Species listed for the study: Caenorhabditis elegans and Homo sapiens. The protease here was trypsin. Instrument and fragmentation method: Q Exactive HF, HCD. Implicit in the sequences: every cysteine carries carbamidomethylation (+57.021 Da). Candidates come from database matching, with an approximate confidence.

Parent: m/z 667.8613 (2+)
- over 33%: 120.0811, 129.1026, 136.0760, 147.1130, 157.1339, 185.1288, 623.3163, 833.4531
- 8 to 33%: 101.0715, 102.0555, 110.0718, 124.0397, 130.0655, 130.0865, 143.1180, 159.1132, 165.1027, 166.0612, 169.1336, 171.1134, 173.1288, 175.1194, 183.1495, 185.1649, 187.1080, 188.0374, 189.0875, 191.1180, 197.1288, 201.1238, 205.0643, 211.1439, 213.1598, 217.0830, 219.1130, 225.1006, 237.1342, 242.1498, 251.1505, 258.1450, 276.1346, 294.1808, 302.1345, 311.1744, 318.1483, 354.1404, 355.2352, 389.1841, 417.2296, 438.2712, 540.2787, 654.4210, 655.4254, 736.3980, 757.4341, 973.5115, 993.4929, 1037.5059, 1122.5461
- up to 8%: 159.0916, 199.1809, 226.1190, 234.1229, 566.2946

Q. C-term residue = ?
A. Lysine [K].

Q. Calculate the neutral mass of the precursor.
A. 1333.708 Da. Working: subtract the proton mass 1.00728 from the m/z, then multiply by 2.

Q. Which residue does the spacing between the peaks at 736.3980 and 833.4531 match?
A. The match is proline (P): gap 97.0551, residue mass 97.0528.

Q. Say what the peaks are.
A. y1 at 147.1130, y2 at 294.1808, y5 at 566.2946, y6 at 623.3163, y7 at 736.3980, y8 at 833.4531, y8²⁺ at 417.2296, y10 at 1037.5059, b2 at 185.1288, b4 at 355.2352, y1-H2O at 129.1026, y1-NH3 at 130.0865, y10-CH4SO at 973.5115, b5-CH4SO at 438.2712, a2 at 157.1339, int ALG at 242.1498, int IGS at 258.1450, int LGM[Oxidation] at 318.1483, int ALGM[Oxidation] at 389.1841, int PIGSNA at 540.2787, imm(F) at 120.0811

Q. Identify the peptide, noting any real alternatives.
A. IALGM[Oxidation]PIGSNAFK (prob. 0.99)